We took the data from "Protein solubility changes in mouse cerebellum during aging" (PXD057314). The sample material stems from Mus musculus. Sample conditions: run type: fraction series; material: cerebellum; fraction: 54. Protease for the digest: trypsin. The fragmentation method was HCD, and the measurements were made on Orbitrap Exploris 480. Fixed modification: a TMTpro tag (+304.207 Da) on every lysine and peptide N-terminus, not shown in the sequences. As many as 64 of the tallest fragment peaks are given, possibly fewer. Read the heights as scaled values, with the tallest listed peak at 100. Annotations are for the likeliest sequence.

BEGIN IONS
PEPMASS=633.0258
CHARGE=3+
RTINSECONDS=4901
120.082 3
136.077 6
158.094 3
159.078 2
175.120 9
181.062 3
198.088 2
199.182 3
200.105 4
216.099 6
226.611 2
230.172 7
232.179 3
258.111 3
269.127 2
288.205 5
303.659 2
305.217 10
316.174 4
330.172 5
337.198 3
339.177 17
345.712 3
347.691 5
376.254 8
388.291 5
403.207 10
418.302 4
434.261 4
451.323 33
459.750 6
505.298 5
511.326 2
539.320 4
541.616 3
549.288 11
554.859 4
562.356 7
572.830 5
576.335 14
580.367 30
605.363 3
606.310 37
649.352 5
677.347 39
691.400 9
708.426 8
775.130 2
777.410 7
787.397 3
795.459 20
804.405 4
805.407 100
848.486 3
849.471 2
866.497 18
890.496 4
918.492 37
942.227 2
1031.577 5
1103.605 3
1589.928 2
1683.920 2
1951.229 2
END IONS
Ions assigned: 451.323 is y1+ | 580.367 is y2+ | 708.426 is y3+ | 795.459 is y4+ | 866.497 is y5+ | 434.261 is b1+ | 549.288 is b2+ | 606.310 is b3+ | 677.347 is b4+ | 805.407 is b5+ | 918.492 is b6+ | 1031.577 is b7+ | 562.356 is y2-H2O+ | 691.400 is y3-NH3+ | 345.712 is y3-H2O++ | 848.486 is y5-H2O+ | 849.471 is y5-NH3+ | 787.397 is b5-H2O+ | 649.352 is a4+ | 777.410 is a5+ | 890.496 is a6+ | 159.078 is int(AS) | 198.088 is int(SQ-H2O) | 200.105 is int(AQ) | 216.099 is int(SQ) | 258.111 is int(QE) | 305.217 is intact tag
Match: EDGAQLLASQEK
Match confidence: 99%
Matched intensity: 71%
Protein: Large ribosomal subunit protein mL65 (Mrps30, Q9D0G0)
Protein positions: 425-436
Neutral mass: 1896.056 Da
Stretches of unproven order: none